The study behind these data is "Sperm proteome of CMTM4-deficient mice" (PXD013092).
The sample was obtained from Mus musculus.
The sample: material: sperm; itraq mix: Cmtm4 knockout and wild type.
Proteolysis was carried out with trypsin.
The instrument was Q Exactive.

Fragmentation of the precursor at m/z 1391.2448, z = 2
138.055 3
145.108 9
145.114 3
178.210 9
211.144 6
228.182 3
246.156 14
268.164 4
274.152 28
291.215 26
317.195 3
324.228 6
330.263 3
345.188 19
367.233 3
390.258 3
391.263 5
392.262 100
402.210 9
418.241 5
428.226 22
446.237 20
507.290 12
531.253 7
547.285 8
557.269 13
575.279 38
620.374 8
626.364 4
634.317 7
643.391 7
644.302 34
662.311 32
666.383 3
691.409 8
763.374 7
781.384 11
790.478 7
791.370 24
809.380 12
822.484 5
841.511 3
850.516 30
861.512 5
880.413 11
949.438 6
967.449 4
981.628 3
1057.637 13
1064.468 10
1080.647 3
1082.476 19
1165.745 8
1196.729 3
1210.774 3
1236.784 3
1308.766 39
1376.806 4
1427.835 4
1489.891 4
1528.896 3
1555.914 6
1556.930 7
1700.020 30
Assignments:
y1	291.215
y2	392.262
y3	507.290
y4	620.374
y5	691.409
y6	790.478
y7	861.512
y9	1057.637
y11	1376.806
y12	1489.891
y14	1700.020
y14^2	850.516
b1	274.152
b2	345.188
b3	446.237
b4	575.279
b5	662.311
b6	809.380
b7	880.413
b8	967.449
b9	1082.476
y14-H2O^2	841.511
b3-H2O	428.226
b4-H2O	557.269
b5-H2O	644.302
b6-H2O	791.370
b8-H2O	949.438
b9-H2O	1064.468
a1	246.156
a2	317.195
a3	418.241
a4	547.285
a5	634.317
a6	781.384
int(PI)	211.144
int(PVA)	268.164
int(PIL)	324.228
int(PVAV)	367.233
int(PILYR)	643.391
tag ion	145.108
Sequence: (+144.10)-EATESFASDPILYRPVAVALDTK(+144.10) [99%]
Modified residues: an iTRAQ 4-plex tag on the N-terminus and an iTRAQ 4-plex tag on K23
Monoisotopic mass: 2780.4840 Da
Explained intensity: 81%
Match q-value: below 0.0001
Source protein: Pyruvate kinase PKM (Pkm, P52480)
Residues: 93-115
Organism: Mus musculus